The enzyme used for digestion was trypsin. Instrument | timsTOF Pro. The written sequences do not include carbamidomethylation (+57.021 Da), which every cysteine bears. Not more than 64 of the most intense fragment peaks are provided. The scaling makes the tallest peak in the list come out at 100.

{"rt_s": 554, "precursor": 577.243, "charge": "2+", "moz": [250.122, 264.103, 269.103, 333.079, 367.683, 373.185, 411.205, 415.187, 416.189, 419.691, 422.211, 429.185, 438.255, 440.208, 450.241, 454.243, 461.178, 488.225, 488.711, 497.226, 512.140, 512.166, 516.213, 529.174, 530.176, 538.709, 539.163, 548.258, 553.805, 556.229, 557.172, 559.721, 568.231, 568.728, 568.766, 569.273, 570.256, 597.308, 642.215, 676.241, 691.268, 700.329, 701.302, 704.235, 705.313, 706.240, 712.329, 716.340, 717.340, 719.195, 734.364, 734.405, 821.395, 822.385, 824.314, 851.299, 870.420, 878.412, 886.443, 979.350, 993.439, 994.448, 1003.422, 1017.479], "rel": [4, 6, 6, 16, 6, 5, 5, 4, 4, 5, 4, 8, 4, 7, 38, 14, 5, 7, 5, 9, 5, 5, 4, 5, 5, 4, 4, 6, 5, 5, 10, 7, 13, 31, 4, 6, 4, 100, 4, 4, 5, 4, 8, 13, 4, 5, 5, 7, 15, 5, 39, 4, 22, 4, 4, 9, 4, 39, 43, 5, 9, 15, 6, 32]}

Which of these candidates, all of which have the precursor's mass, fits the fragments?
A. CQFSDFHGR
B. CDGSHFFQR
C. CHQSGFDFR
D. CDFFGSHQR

Option B: CDGSHFFQR. Matched b and y ions by option: 2 for A, 11 for B, 2 for C and 4 for D.

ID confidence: very high
Ion assignments: b3 at 333.079 | y5++ at 367.683 | y6++ at 411.205 | internal GSHF at 429.185 | y3 at 450.241 | y8-H2O++ at 488.225 | y8-NH3++ at 488.711 | y8++ at 497.226 | a5 at 529.174 | b5-H2O at 539.163 | b5 at 557.172 | prec-H2O++ at 568.231 | prec-NH3++ at 568.728 | y4 at 597.308 | a6 at 676.241 | b6 at 704.235 | y5-NH3 at 717.340 | y5 at 734.364 | y6 at 821.395 | b7 at 851.299 | y7 at 878.412 | b8 at 979.350 | y8 at 993.439